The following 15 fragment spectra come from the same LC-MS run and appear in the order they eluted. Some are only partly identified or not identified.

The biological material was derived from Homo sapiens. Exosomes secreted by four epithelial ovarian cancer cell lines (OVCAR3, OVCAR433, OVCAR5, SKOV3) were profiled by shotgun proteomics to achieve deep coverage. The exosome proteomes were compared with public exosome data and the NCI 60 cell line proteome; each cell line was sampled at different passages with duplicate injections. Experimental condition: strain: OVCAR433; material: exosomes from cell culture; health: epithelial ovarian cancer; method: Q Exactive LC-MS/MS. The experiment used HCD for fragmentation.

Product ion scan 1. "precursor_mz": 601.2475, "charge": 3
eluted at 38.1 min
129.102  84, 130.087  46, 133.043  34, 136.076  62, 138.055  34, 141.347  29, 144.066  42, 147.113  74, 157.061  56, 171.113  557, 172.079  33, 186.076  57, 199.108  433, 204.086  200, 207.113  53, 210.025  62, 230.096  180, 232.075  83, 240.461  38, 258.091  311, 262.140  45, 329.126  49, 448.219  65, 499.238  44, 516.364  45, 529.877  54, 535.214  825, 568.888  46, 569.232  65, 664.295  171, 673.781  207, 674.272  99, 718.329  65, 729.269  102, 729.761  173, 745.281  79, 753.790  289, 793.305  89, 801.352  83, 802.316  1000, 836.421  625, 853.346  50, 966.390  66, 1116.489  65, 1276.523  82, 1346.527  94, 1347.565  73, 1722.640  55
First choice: PTPC[Carbamidomethyl]AC[Carbamidomethyl]GQEHSEWDK
Confidence: 99%
Mass error: +0.6 ppm
Backbone bonds with an ion: 8 of 14
Peak annotations:
802.32 → y13++
535.21 → y13+++
171.11 → a2
199.11 → b2
258.09 → internal PC[Carbamidomethyl]
753.79 → y12++
673.78 → y11++
230.10 → internal PC[Carbamidomethyl]-CO
664.30 → y5
793.31 → y13-H2O++
129.10 → y1-H2O
232.08 → internal C[Carbamidomethyl]A
801.35 → y6
745.28 → y12-NH3++
147.11 → y1
448.22 → y3
329.13 → internal PC[Carbamidomethyl]A
130.09 → y1-NH3
262.14 → y2
133.04 → imm(C(cam))

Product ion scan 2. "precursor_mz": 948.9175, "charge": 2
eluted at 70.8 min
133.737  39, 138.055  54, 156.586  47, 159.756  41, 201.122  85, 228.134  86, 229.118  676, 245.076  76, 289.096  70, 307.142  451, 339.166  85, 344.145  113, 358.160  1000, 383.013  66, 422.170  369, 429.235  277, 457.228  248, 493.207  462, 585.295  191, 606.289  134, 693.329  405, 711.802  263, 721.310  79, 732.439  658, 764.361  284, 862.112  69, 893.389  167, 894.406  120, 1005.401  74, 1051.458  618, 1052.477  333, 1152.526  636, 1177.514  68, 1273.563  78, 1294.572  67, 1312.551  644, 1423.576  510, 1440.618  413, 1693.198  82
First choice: LDEVQC[Carbamidomethyl]TGTEASLADC[Carbamidomethyl]K
Confidence: 99%
Mass error: -1.9 ppm
Backbone bonds with an ion: 13 of 16
Peak annotations:
358.16 → b3
229.12 → b2
1312.55 → y12
1152.53 → y11
1051.46 → y10
1423.58 → y13-NH3
493.21 → y4
307.14 → y2
1440.62 → y13
693.33 → y6
422.17 → y3
764.36 → y7
429.24 → a4
711.80 → y13-H2O++
457.23 → b4
585.30 → b5
893.39 → y8
606.29 → y5
344.15 → internal DEV
228.13 → internal VQ
201.12 → a2
245.08 → internal DE
289.10 → internal QC[Carbamidomethyl]

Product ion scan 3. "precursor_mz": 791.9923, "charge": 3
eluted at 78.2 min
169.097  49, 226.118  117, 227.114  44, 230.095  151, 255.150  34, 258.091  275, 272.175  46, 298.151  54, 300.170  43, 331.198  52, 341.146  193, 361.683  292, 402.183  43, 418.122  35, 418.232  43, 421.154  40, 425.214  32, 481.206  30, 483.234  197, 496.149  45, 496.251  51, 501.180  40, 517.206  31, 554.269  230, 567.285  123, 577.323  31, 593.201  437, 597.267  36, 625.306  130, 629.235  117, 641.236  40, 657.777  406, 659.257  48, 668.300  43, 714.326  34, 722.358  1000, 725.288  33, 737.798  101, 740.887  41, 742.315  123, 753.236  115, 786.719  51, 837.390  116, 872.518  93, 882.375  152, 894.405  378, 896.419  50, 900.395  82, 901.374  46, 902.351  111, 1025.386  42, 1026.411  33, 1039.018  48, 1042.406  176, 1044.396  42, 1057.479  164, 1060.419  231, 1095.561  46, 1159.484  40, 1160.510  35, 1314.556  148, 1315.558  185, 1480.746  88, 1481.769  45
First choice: GTPQDC[Carbamidomethyl]QLC[Carbamidomethyl]PC[Carbamidomethyl]YGDPAAGQAAH
Confidence: 99%
Mass error: -0.9 ppm
Backbone bonds with an ion: 11 of 21
Peak annotations:
722.36 → y8
593.20 → internal PC[Carbamidomethyl]YGD
657.78 → y13++
894.41 → y10
361.68 → y8++
258.09 → internal C[Carbamidomethyl]P
1060.42 → b9
554.27 → y6
483.23 → y5
341.15 → internal PQD
1315.56 → y13 13C
1042.41 → b9-H2O
1057.48 → y11
882.38 → b8-H2O
230.10 → internal C[Carbamidomethyl]P-CO
1314.56 → y13
625.31 → y7
742.32 → internal PQDC[Carbamidomethyl]QL
226.12 → internal PQ
629.24 → internal PQDC[Carbamidomethyl]Q
837.39 → y9
737.80 → y14++
900.40 → b8
298.15 → y3
496.25 → internal PAAGQA
169.10 → internal PA
496.15 → internal C[Carbamidomethyl]YGD
227.11 → y2
402.18 → internal C[Carbamidomethyl]QL
421.15 → internal PC[Carbamidomethyl]Y
641.24 → b6-H2O
501.18 → internal PQDC[Carbamidomethyl]
418.12 → internal C[Carbamidomethyl]PC[Carbamidomethyl]
425.21 → internal PAAGQ
517.21 → internal DC[Carbamidomethyl]QL
481.21 → b5-H2O

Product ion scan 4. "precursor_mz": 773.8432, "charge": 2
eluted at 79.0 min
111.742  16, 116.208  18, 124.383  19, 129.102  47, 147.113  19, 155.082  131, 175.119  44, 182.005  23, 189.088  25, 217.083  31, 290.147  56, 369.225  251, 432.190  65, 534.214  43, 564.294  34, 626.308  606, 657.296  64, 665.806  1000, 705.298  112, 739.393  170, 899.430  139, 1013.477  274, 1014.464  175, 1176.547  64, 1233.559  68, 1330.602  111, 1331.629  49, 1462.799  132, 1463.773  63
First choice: TDPGYNC[Carbamidomethyl]LPC[Carbamidomethyl]PPR
Confidence: 99%
Mass error: +0.9 ppm
Backbone bonds with an ion: 9 of 12
Peak annotations:
665.81 → y11++
626.31 → y5
1013.48 → y8
369.23 → y3
739.39 → y6
899.43 → y7
155.08 → internal PG
705.30 → internal PGYNC[Carbamidomethyl]L
1330.60 → y11
1233.56 → y10
432.19 → internal PGYN
657.30 → y11-NH3++
1176.55 → y9
175.12 → y1
534.21 → b5
217.08 → b2
189.09 → a2

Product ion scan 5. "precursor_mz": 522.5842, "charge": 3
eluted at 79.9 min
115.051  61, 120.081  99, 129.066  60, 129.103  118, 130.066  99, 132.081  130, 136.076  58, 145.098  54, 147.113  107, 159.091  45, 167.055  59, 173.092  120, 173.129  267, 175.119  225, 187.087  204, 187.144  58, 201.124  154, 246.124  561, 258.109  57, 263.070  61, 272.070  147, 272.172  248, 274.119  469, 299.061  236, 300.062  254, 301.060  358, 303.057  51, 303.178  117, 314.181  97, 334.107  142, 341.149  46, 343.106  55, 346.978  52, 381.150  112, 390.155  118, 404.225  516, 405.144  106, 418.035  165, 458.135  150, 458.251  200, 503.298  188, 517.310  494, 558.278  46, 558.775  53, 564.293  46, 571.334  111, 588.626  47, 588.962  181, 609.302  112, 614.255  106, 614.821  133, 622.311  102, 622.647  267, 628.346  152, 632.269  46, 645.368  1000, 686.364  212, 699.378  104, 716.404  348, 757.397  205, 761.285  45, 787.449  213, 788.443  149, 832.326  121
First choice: SWTAADM[Oxidation]AAQITQR
Confidence: 99%
Mass error: +0.2 ppm
Backbone bonds with an ion: 9 of 13
Peak annotations:
645.37 → y5
246.12 → a2
404.23 → y3
517.31 → y4
274.12 → b2
716.40 → y6
175.12 → y1
787.45 → y7
628.35 → y5-NH3
334.11 → internal ADM[Oxidation]
832.33 → b8-H2O
173.09 → internal TA
303.18 → y2
614.26 → b6-H2O
405.14 → internal AADM[Oxidation]
699.38 → y6-NH3
314.18 → y5-H2O++
263.07 → internal DM[Oxidation]
258.11 → internal AAD
145.10 → internal TA-CO
632.27 → b6
159.09 → imm(W)

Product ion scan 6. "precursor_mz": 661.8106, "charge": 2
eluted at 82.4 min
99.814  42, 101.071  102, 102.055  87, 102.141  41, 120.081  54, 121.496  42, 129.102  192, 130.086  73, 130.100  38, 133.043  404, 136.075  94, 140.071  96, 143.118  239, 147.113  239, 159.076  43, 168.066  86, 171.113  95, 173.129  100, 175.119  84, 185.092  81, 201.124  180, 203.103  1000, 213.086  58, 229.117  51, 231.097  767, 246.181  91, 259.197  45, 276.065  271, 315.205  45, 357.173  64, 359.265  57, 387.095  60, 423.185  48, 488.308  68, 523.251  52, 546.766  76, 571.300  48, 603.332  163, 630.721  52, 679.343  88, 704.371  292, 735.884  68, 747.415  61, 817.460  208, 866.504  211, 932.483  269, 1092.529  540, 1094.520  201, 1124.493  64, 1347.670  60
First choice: TEC[Carbamidomethyl]DLTDEIVK
Confidence: 99%
Mass error: -0.4 ppm
Backbone bonds with an ion: 8 of 10
Peak annotations:
203.10 → a2
231.10 → b2
1092.53 → y9
133.04 → imm(C(cam))
276.07 → internal C[Carbamidomethyl]D
932.48 → y8
147.11 → y1
817.46 → y7
129.10 → y1-H2O
201.12 → internal DL-CO
603.33 → y5
246.18 → y2
102.06 → imm(E)
546.77 → y9++
130.09 → y1-NH3
488.31 → y4
213.09 → b2-H2O
359.27 → y3
229.12 → internal DL

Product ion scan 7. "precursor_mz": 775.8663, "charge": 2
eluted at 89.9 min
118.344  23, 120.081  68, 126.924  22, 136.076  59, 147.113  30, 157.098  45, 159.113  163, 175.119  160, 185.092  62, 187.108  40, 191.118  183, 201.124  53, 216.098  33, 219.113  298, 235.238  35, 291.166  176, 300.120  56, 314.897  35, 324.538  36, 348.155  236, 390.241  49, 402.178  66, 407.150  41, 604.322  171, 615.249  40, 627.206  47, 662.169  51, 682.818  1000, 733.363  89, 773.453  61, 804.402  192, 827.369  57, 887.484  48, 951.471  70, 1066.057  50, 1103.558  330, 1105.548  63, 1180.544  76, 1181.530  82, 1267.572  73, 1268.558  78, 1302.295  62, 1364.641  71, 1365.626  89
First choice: SVPSN[Deamidated]NFAEGC[Carbamidomethyl]VLR
Confidence: 60%
Runners-up: SVPSNN[Deamidated]FAEGC[Carbamidomethyl]VLR (40%)
Peak annotations, assuming the first:
682.82 → y12++
219.11 → internal FA
348.16 → internal FAE
804.40 → y7
191.12 → internal FA-CO
604.32 → y5
159.11 → a2
175.12 → y1
733.36 → y6
1180.54 → y10
1267.57 → y11
1364.64 → y12
951.47 → y8
120.08 → imm(F)
185.09 → internal PS
300.12 → internal PSN[Deamidated]
157.10 → internal PS-CO
187.11 → b2

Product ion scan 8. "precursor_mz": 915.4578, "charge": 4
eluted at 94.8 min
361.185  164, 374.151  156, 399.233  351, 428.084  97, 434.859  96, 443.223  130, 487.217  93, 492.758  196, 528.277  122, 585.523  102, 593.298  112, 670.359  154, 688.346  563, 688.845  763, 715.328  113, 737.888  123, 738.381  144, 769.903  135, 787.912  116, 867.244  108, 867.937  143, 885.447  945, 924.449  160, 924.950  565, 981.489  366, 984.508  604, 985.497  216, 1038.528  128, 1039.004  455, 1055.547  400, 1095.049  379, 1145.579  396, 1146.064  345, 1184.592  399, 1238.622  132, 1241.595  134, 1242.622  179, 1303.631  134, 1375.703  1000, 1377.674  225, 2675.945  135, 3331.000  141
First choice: RIEPSSSQVAEGQTLDLNC[Carbamidomethyl]VVPGQSHAQVTWHK
Confidence: 90%
Mass error: +1.7 ppm
Backbone bonds with an ion: 12 of 32
Peak annotations:
1375.70 → y12
885.45 → b8
688.85 → y12++ 13C
984.51 → b9
688.35 → y12++
1055.55 → b10
1184.59 → b11
1145.58 → y20++
1095.05 → y19++
399.23 → b3
492.76 → b9++
924.45 → y16++
374.15 → internal NC[Carbamidomethyl]V
670.36 → b6
1241.60 → b12
443.22 → b8++
737.89 → y13++
528.28 → b10++
487.22 → internal PSSSQ

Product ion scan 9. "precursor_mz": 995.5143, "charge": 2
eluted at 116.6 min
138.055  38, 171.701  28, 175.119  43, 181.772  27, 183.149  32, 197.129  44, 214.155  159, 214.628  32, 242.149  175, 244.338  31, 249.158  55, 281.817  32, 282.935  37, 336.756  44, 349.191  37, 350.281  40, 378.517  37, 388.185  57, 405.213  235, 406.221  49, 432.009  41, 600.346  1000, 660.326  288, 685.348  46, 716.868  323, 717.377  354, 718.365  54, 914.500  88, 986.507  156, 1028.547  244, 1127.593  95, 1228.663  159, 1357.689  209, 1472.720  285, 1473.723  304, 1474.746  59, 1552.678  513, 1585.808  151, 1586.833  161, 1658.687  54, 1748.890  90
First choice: QLYIDETVNSNIPTNLR
Confidence: 99%
Mass error: -1.3 ppm
Backbone bonds with an ion: 8 of 16
Peak annotations:
600.35 → y5
1473.72 → y13 13C
1472.72 → y13
1028.55 → y9
405.21 → b3
242.15 → b2
214.16 → a2
1228.66 → y11
986.51 → prec-H2O++
1585.81 → y14
1748.89 → y15
914.50 → y8
388.19 → b3-NH3
175.12 → y1

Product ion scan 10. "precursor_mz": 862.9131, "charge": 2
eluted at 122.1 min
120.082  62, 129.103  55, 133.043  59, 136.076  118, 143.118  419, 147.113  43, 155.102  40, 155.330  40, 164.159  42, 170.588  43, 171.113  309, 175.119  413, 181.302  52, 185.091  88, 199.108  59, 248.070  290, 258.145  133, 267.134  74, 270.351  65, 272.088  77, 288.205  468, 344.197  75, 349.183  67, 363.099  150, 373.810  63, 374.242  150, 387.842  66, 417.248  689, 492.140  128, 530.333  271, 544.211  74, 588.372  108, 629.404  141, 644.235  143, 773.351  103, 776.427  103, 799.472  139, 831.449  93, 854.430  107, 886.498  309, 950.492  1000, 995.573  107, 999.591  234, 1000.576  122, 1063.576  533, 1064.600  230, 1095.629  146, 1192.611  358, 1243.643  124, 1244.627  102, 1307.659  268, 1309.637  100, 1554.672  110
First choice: GISC[Carbamidomethyl]DELSSM[Oxidation]VLELR
Confidence: 99%
Mass error: -0.2 ppm
Backbone bonds with an ion: 12 of 14
Peak annotations:
950.49 → y8
417.25 → y3
1063.58 → y9
288.21 → y2
143.12 → a2
175.12 → y1
1192.61 → y10
886.50 → y8-CH4SO
171.11 → b2
248.07 → internal SC[Carbamidomethyl]
530.33 → y4
1307.66 → y11
999.59 → y9-CH4SO
363.10 → internal SC[Carbamidomethyl]D
644.24 → b6-H2O
629.40 → y5
799.47 → y7-CH4SO
258.15 → b3
492.14 → internal SC[Carbamidomethyl]DE
776.43 → y6
133.04 → imm(C(cam))

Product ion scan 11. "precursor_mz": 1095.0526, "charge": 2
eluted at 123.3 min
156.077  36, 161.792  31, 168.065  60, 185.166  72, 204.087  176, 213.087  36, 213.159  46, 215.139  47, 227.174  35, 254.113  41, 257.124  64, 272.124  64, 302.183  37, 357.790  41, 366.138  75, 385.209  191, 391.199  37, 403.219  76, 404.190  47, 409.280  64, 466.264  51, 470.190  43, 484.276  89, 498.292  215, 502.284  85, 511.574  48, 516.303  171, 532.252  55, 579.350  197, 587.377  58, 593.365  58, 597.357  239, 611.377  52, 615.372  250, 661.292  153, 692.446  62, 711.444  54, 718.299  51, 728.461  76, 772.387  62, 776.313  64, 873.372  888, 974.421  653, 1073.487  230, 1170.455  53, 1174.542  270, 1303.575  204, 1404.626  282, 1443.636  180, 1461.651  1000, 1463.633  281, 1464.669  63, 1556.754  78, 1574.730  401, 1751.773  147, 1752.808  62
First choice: LVSTTLIGTETVTPDEQFTH
Confidence: 99%
Mass error: +0.3 ppm
Backbone bonds with an ion: 16 of 19
Peak annotations:
1461.65 → y13
873.37 → y7
974.42 → y8
1574.73 → y14
1404.63 → y12
1174.54 → y10
615.37 → b6
597.36 → b6-H2O
1073.49 → y9
1303.58 → y11
1443.64 → y13-H2O
661.29 → y5
484.28 → b5-H2O
502.28 → b5
728.46 → b7
403.22 → internal STTL
185.17 → a2
257.12 → y2
776.31 → y6
587.38 → a6
532.25 → y4
718.30 → internal PDEQFT
215.14 → internal TL
404.19 → y3
213.16 → b2
470.19 → internal PDEQ
213.09 → internal PD
156.08 → y1
227.17 → internal LI

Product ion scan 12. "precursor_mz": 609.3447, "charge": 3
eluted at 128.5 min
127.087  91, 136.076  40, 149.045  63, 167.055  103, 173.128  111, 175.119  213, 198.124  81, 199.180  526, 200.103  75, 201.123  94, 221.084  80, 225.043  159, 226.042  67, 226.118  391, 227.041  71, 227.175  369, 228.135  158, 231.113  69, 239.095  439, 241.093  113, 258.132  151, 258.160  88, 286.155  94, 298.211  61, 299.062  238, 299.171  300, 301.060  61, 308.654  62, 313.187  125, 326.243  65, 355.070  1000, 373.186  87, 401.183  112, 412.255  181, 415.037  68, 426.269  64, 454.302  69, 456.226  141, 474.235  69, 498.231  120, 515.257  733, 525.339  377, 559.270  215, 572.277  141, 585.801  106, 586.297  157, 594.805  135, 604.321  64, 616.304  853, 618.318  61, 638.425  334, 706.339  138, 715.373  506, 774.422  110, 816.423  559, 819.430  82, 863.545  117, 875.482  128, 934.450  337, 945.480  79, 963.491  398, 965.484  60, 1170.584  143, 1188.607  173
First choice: IIVQALPQFTVTPQDR
Confidence: 99%
Mass error: +1.4 ppm
Backbone bonds with an ion: 11 of 15
Peak annotations:
616.30 → y5
515.26 → y4
816.42 → y7
199.18 → a2
715.37 → y6
963.49 → y8
226.12 → internal PQ
525.34 → b5
227.18 → b2
638.43 → b6
299.17 → internal VQA
175.12 → y1
412.26 → internal IVQA
1188.61 → y10
228.14 → internal VQ
586.30 → y10-NH3++
258.13 → y4++
1170.58 → y10-H2O
594.81 → y10++
313.19 → internal QAL
498.23 → y4-NH3
401.18 → y3-NH3
173.13 → internal TV-CO
585.80 → y10-H2O++
201.12 → internal TV
373.19 → internal PQF
198.12 → internal PQ-CO
945.48 → y8-H2O
200.10 → internal QA
474.24 → internal PQFT
454.30 → b4
326.24 → b3
308.65 → y5++

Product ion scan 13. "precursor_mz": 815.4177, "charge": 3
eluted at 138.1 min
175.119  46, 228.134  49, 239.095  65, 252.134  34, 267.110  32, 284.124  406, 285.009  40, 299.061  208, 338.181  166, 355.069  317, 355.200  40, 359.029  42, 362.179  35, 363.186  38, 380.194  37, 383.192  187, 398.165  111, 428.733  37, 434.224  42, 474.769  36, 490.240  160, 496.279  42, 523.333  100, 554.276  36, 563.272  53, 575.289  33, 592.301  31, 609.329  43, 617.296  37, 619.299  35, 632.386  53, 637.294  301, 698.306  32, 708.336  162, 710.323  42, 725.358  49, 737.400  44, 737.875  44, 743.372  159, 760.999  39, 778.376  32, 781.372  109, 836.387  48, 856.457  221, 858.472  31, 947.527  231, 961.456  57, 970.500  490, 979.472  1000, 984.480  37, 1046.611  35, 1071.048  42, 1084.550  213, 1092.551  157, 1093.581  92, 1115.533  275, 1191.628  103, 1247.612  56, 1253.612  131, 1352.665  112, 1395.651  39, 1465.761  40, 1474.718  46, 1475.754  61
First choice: HEIYTVLNPGEVLPTAFEASEK
Confidence: 99%
Mass error: +1.7 ppm
Backbone bonds with an ion: 13 of 21
Peak annotations:
979.47 → y9
970.50 → b8
284.12 → internal PGE
856.46 → b7
383.19 → internal PGEV
490.24 → y9++
743.37 → b6
1092.55 → y10
1253.61 → b11
1352.67 → b12
398.17 → internal NPGE
781.37 → y7
1191.63 → y11
961.46 → y9-H2O
563.27 → y5
725.36 → b6-H2O
228.13 → internal LN
1474.72 → y14
737.88 → y14++
434.22 → y4
496.28 → internal PGEVL
710.32 → y6
1465.76 → b13
363.19 → y3
428.73 → b7++
380.19 → b3
617.30 → internal PTAFEA
554.28 → b10-NH3++
362.18 → b3-H2O
267.11 → b2

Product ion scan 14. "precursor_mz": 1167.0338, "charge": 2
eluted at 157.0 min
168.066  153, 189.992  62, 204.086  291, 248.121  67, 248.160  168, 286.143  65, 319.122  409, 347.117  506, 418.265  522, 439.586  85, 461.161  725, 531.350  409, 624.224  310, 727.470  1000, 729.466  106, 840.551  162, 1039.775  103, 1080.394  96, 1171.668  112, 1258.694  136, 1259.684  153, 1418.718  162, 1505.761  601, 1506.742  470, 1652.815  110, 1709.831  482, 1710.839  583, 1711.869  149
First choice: C[Carbamidomethyl]WNYGFSC[Carbamidomethyl]SSDELPVLGLTK
Confidence: 99%
Mass error: +1.1 ppm
Backbone bonds with an ion: 13 of 19
Peak annotations:
727.47 → y7
461.16 → b3
1505.76 → y14
1710.84 → y16 13C
418.27 → y4
347.12 → b2
1709.83 → y16
319.12 → a2
531.35 → y5
624.22 → b4
248.16 → y2
840.55 → y8
1418.72 → y13
1258.69 → y12
1171.67 → y11
1652.82 → y15

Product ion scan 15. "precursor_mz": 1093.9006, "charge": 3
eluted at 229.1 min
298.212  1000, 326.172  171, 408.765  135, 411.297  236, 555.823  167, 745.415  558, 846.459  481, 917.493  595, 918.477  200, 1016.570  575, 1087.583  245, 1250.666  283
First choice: AILLPQDPSFQM[Oxidation]PLDLYAYAVATGDALLEK
Confidence: 90%
Mass error: +0.5 ppm
Backbone bonds with an ion: 7 of 29
Peak annotations:
298.21 → b3
917.49 → y9
1016.57 → y10
745.42 → y7
846.46 → y8
1250.67 → y12
411.30 → b4
326.17 → internal PLD